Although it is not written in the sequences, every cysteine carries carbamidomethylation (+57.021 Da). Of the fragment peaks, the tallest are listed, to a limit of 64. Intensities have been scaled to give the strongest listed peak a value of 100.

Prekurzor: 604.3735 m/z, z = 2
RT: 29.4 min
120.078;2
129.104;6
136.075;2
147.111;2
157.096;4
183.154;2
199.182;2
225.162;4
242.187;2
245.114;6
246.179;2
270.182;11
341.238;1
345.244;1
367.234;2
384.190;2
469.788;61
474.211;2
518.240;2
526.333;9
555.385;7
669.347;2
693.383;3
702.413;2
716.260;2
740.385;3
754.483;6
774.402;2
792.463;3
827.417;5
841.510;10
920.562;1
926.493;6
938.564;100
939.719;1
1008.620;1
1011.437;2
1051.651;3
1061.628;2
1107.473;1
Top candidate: GVIPSAQPIVVK
How sure: very strong
Modified residues: none
Theoretical neutral mass: 1206.7336 Da
Bond coverage: 8 of 11
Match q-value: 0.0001
Protein match: 60S ribosomal protein like (CEY00_Acc08192, A0A2R6REB1)
Location: 112-123
Protein's organism: Actinidia chinensis
Observed mass: 1206.732 Da
Assignments:
mz,ion
147.111,y1
246.179,y2
345.244,y3
555.385,y5
754.483,y7
841.510,y8
938.564,y9
469.788,y9++
1051.651,y10
526.333,y10++
157.096,b2
270.182,b3
367.234,b4
1061.628,b11
920.562,y9-H2O
129.104,a2
242.187,a3
384.190,internal PSAQ

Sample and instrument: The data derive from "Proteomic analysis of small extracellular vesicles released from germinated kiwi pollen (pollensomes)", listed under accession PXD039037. Organism: Actinidia chinensis. Sample conditions: material: extracellular vesicles from pollen; treatment: germinated pollen; medium: germination medium (10% sucrose, boric acid, calcium nitrate). Peptides were generated by digestion with trypsin. The mass spectrometer was TripleTOF 6600.